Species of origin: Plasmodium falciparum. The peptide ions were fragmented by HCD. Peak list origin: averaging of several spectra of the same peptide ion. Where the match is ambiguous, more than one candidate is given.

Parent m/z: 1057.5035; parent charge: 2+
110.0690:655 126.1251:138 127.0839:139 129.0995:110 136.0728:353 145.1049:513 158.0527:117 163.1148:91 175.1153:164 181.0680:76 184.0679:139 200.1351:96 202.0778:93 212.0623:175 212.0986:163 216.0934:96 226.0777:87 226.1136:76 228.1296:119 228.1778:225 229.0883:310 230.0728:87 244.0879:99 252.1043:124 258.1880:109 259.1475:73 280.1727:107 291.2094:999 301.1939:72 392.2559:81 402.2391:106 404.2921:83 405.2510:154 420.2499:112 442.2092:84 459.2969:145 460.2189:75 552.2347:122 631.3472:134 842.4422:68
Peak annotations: 291.2094: y1 +K(+144.10) | 405.2510: y2 +N | 258.1880: b1 +(+144.10)-L
Sequence: (+144.10)-LQSC(+57.02)FDNIMNNNNNK(+144.10) - possible